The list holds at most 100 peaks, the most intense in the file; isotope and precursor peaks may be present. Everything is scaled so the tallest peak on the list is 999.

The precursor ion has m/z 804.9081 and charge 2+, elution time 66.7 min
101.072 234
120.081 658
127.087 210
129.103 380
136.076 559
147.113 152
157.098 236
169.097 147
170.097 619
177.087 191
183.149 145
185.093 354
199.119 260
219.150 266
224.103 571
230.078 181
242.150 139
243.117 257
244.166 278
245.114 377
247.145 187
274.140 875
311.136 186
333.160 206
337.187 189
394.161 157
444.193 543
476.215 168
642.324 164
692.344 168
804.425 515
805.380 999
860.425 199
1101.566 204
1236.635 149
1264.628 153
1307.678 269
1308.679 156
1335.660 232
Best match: NDFDRLVLQYAPSA
How sure: probable
Elemental formula: C72H109N19O23 | Calculated mass: 1607.7944 Da | Error: +4.5 ppm | Matched intensity: 34% | Cleavages seen: 6 of 13 | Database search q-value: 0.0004 | From protein: Coatomer subunit epsilon (COPE, F6Z2I1) | Protein positions: 273-286 | Measured neutral mass: 1607.802 Da | Order not shown by the fragments: N1-D2, F3-V7, L8-Q9, S13-A14
Assignments: y3 at 274.140; imm. F at 120.081; imm. Y at 136.076; a11 at 1307.678; imm. Q at 101.072; b11 at 1335.660; b9 at 1101.566; b7 at 860.425; y2 at 177.087; b2 at 230.078; a11 isotope at 1308.679; b10 at 1264.628; a10 at 1236.635

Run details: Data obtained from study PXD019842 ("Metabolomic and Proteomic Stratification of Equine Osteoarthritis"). The sample analysed here came from Equus caballus. Recorded for this sample: material: synovial fluid; extract: ProteoMiner depleted. The proteins had been digested by trypsin. The mass spectrometer was Q Exactive.